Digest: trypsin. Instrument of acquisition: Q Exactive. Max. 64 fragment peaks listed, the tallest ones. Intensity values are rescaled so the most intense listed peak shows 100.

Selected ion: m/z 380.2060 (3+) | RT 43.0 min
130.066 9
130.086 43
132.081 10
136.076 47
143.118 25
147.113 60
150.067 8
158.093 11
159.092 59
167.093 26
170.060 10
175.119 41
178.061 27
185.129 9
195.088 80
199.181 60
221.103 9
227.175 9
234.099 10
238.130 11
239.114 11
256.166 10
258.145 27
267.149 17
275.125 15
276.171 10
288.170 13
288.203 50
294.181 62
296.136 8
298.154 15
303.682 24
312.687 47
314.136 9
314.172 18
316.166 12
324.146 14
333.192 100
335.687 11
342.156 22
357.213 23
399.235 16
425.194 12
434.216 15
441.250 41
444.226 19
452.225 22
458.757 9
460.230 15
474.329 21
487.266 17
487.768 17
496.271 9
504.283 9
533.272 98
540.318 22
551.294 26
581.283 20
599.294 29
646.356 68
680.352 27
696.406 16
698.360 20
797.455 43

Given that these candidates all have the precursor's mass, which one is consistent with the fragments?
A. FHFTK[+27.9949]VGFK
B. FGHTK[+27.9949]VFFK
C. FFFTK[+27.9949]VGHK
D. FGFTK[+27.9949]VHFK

It's B: FGHTK[+27.9949]VFFK. Matched b and y ions by option: 4 for A, 11 for B, 2 for C and 3 for D.

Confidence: good
Assigned peaks:
ion	m/z
y1-NH3	130.09
y1	147.11
y2-H2O	276.17
y2	294.18
internal GHT	296.14
b3-H2O	324.15
b3	342.16
internal TK[+27.9949]V	357.21
y6++	399.24
b4-H2O	425.19
y3	441.25
internal GHTK[+27.9949]	452.23
y7-H2O++	458.76
y8-H2O++	487.27
y8-H2O++ isotope	487.77
y8++	496.27
internal TK[+27.9949]VF	504.28
y4	540.32
b5-H2O	581.28
b5	599.29
b6-H2O	680.35
y5	696.41
b6	698.36
y6	797.46